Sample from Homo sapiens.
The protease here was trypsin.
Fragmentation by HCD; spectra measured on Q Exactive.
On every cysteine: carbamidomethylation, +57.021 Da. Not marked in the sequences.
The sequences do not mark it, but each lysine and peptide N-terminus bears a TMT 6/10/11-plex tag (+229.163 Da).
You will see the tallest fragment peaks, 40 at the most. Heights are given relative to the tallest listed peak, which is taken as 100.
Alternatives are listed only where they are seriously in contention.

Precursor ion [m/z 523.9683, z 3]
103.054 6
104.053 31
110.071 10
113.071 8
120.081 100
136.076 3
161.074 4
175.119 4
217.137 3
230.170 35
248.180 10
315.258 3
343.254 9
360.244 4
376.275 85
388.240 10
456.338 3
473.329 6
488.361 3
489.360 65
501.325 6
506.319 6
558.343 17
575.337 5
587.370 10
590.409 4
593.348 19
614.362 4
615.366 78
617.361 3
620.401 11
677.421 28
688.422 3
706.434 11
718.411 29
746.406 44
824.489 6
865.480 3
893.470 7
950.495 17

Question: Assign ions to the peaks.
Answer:
y1 +K: 376.275
y2 +L: 489.360
y3 +M: 620.401
y4 +G: 677.421
y5 +F: 824.489
b2 +GT: 388.240
b3 +L: 501.325
b4 +G: 558.343
b5 +G: 615.366
b6 +M: 746.406
b7 +F: 893.470
b8 +G: 950.495
a2: 360.244
a3: 473.329
a5: 587.370
a6: 718.411
a7: 865.480
imm(M): 104.053
imm(F): 120.081
cleaved tag: 230.170

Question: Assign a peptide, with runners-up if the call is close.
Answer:
  GTLGGMFGMLK (prob. 0.99)

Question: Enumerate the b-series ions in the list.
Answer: b2, b3, b4, b5, b6, b7 and b8.